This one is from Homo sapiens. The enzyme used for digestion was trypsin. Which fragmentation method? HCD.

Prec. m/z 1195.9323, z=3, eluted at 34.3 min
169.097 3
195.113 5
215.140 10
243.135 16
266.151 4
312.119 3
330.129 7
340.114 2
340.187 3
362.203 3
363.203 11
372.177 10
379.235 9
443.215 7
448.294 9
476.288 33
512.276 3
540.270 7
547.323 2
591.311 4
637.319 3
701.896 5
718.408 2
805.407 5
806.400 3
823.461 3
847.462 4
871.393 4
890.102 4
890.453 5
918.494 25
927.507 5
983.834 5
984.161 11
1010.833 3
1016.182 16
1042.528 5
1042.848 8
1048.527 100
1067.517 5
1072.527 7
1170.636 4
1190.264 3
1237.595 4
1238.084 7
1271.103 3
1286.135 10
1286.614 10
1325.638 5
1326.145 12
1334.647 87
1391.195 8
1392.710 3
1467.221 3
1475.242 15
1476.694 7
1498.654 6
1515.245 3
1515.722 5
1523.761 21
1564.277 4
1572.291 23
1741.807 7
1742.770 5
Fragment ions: 1334.647 is y26^2, 476.288 is internal-PPPAL, 918.494 is b9, 1572.291 is y31^2, 1523.761 is y30^2, 243.135 is b2, 1475.242 is y29^2, 1326.145 is y26-NH3^2, 363.203 is internal-APPP, 372.177 is b3, 215.140 is a2, 1286.135 is y25^2, 379.235 is internal-PPAL, 1391.195 is y27^2, 540.270 is b5, 1741.807 is y17, 443.215 is b4, 330.129 is internal-EEA, 1498.654 is y15, 805.407 is b8, 1067.517 is y11, 195.113 is internal-PP, 1325.638 is y26-H2O^2, 871.393 is y17^2, 1237.595 is y24^2, 266.151 is internal-APP, 591.311 is y5, 1190.264 is precursor-NH3^3, 1515.245 is y30-NH3^2, 169.097 is internal-AP, 312.119 is internal-EEA-H2O, 806.400 is y8, 637.319 is b6, 362.203 is y3, 512.276 is a5
Peptide: LEEAPPPALPPPPRPVADKDTSNESSSGSATQNTK [strong]
Monoisotopic mass: 3584.7594 Da
Share of listed intensity explained: 61%
Cleavages seen: 15 of 34
Organism: Homo sapiens
Order taken from the database: L1-E2, P7-A8, P12-D18, K19-D20, T21-E24, G28-A30, T31-Q32, N33-K35